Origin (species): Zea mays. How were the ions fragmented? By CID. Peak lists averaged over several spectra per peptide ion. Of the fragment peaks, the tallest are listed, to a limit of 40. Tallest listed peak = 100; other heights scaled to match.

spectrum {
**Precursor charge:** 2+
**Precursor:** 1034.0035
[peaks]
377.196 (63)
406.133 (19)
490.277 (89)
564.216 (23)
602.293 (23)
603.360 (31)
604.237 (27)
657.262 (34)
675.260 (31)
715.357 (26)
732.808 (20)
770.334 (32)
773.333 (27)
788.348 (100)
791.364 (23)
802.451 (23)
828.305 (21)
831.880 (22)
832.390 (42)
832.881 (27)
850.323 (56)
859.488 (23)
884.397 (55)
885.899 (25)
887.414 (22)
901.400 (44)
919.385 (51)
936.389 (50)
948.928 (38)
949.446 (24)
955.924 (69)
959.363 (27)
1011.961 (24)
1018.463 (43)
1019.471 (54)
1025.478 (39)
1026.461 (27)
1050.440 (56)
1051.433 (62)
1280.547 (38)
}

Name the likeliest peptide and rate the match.
1. GLVAC(cam)TGNQFC(cam)GQAIIETK (confidence 99%)

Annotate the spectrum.
490.277 (y4), 377.196 (y3), 901.400 (b9), 1025.478 (parent-NH3(2+)), 948.928 (y17(2+)), 603.360 (y5), 949.446 (y17(2+) 13C), 802.451 (y7)

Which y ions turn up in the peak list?
y3, y4, y5, y7 and y17.